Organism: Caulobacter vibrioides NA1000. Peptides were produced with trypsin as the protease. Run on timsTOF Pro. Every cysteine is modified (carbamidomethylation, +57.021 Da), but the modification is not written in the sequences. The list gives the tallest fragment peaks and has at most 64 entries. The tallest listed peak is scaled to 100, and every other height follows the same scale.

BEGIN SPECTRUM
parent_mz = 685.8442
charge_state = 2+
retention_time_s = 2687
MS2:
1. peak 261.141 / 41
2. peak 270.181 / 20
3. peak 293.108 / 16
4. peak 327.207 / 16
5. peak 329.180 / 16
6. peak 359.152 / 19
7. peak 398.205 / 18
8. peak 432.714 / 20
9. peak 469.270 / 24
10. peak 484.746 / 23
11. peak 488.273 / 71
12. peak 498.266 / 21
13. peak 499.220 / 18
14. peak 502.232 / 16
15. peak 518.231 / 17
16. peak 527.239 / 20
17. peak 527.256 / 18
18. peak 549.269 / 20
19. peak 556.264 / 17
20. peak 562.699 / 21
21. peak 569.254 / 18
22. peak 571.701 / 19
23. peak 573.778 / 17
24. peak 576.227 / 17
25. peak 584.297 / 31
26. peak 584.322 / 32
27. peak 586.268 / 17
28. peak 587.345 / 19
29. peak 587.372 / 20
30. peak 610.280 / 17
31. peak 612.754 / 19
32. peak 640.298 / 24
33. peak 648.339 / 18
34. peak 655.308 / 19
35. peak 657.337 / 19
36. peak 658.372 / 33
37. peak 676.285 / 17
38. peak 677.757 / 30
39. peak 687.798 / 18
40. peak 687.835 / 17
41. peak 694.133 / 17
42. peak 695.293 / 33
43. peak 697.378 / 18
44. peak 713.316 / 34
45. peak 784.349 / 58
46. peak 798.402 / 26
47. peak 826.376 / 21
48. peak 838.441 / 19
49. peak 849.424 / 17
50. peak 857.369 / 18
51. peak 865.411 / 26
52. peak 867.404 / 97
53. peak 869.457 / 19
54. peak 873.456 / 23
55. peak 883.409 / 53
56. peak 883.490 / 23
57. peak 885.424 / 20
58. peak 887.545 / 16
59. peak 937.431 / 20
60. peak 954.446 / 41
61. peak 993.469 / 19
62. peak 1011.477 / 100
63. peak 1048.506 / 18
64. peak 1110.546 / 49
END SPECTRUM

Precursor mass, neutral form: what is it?
By the relation M = (m/z − 1.00728) × 2, M is 1369.674 Da.

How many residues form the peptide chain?
Length: 15 residues.

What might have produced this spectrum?
GSPADVDAAVAGVLE
ID confidence: 0.99

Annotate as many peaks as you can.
{"261.14": "y2", "270.18": "GVL internal", "488.27": "y5", "527.24": "b6", "569.25": "PADVDA internal", "587.35": "y6", "658.37": "y7", "695.29": "b8-H2O", "713.32": "b8", "784.35": "b9", "865.41": "b10-H2O", "883.41": "b10", "954.45": "b11", "993.47": "b12-H2O", "1011.48": "b12", "1110.55": "b13"}

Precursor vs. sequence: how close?
The error is +1.0 ppm relative to the theoretical m/z of 685.8435.

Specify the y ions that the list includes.
y2, y5, y6 and y7.

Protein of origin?
Histidinol dehydrogenase (hisD, Q9A5V1), residues 24 to 38.